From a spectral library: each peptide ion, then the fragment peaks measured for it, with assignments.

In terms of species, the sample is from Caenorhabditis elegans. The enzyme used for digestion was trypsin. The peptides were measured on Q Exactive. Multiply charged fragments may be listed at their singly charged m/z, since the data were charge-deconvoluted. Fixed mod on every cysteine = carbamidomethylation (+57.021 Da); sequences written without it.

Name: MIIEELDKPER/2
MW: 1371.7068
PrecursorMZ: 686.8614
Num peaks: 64
147.112 15
152.056 21
159.091 6
169.096 3
172.115 15
175.119 11 y1
183.113 6
185.056 3
186.087 4
201.123 5
202.082 12
203.066 4
215.138 4
217.137 64 a2
219.149 14
229.100 3
231.097 3
235.143 3
241.082 3
243.133 5
244.092 3
245.131 35 b2
246.127 25
246.154 4
254.076 28
259.091 5
272.087 16
274.121 9
275.171 14
299.170 4
345.087 61
363.096 31
381.120 5
385.171 5
401.212 19 y3
438.235 30
452.155 3
508.255 3 y8^2
509.280 4
529.309 32 y4
560.279 25
598.264 54
644.334 10 y5
647.324 21
659.341 4
711.346 34
738.295 2
748.376 5
749.377 20
757.422 14 y6
782.384 30
832.365 3
879.399 3
886.465 12 y7
896.425 100
907.409 3
935.461 5
936.461 10
1009.517 30
1015.505 29 y8
1023.474 5
1124.531 14
1128.589 81 y9
1372.714 46 precursor
How sure: 0.99

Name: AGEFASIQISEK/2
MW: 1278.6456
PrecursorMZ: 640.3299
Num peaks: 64
143.081 2
147.113 24 y1
157.097 14
159.091 5
173.128 2
175.118 14
186.088 4
187.071 11
187.107 2
189.086 7
191.118 4
201.123 7
215.102 2
219.112 3
229.118 2
231.113 3
242.149 3
249.122 3
253.093 4
258.108 32 b3
258.144 3 y2-18
277.117 11
278.153 6
310.174 15
324.779 2
329.181 6 internal SIQ
334.139 8 internal GEF
338.145 2
363.186 23 y3
388.241 12
389.183 3
393.695 3
405.175 5 b4
431.191 3
440.215 3
448.216 2
476.271 11 y4
542.274 3
560.278 22
579.288 2
604.328 13 y5
612.414 3
659.352 2
693.320 3
694.305 2
717.419 5 y6
764.354 14
766.342 3
768.376 2
769.365 3
804.446 45 y7
822.401 3
831.854 5
835.397 8
872.387 7
875.483 43 y8
935.346 4
936.463 2
994.467 2
1022.555 23 y9
1278.628 21
1674.726 18
1744.740 6
1761.761 100
How sure: 0.99

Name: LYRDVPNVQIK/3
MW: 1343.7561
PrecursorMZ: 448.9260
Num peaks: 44
142.060 15
143.117 3
147.112 12 y1
151.041 2
152.057 82
161.556 2
169.052 5
171.112 4
175.118 4
187.144 2
212.103 5
215.138 2
225.061 3
232.140 11
233.129 12
247.107 14
250.333 2
260.197 2 y2
261.122 2
265.119 25
274.644 8 b4^2
275.099 3
310.181 26
320.719 3
330.059 2
341.699 2
345.224 14
349.714 7 y6^2
361.024 41
363.024 46
370.245 4 y3-18
433.089 2
435.198 5
439.228 4
487.322 3 y4
508.287 26
548.283 32 b4
601.367 8 y5
605.339 100
614.364 2
619.354 8 a5
647.350 14 b5
681.370 2
698.422 10 y6
How sure: 0.99

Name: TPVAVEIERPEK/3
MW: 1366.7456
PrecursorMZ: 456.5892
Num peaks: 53
143.118 39
147.112 37 y1
153.102 3
159.092 6
169.133 100 internal PV-28
171.113 65 a2
175.118 28
183.113 5
197.128 49 internal PV
199.107 20 b2
211.107 6 internal VE-18
228.133 4
229.117 4 internal VE
241.054 5
249.160 3
251.066 6
252.096 5
262.150 4
268.165 12 internal PVA
270.107 6
298.141 4
300.156 3 internal AVE
311.176 4
318.624 3
343.205 6
349.181 10
357.167 6
367.234 5 internal PVAV
399.227 4
413.185 6
435.183 5
442.235 7 y7-17^2
448.746 7
450.741 5 y7^2
451.240 9
490.261 4
496.251 9
500.276 24 y8^2
529.311 7 y4
603.347 8
625.297 9
658.348 8 y5
685.384 24
717.385 64
771.431 32 y6
798.329 7
816.455 7
882.457 5 y7-18
900.476 63 y7
999.547 9 y8
1070.584 60 y9
1169.651 29 y10
1266.708 86 y11
How sure: 0.99

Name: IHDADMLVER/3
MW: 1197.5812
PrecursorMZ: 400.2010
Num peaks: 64
147.112 12
157.061 4
157.098 2
158.092 6 y1-17
158.957 2
166.061 3
173.129 6
175.119 42 y1
183.113 4
183.149 3
185.055 2
185.164 3
201.106 2
201.124 9 internal VE-28
202.082 3
202.120 2 y3^2
226.156 4
229.118 4 internal VE
234.123 5
244.165 22
251.150 17 b2
253.090 3
262.050 13
269.124 4
283.144 4
287.134 5 y2-17
304.162 30 y2
334.201 10
339.149 2
366.175 9 b3
377.700 2
382.187 2
403.229 100 y3
418.994 10
437.212 2 b4
439.155 14 internal HDAD
443.732 3
452.225 4
489.269 2
516.315 33 y4
517.260 3
517.771 8
520.327 4
530.220 5
534.235 3 b5-18
540.262 3
552.243 46 b5
569.341 13
570.194 7
570.342 20
577.274 3
599.294 11
607.280 5
640.362 2
643.300 2
655.284 7 a6
667.398 2
677.289 21
683.283 23 b6
700.337 3
780.451 12
790.375 12
796.351 2
798.464 48
How sure: 0.99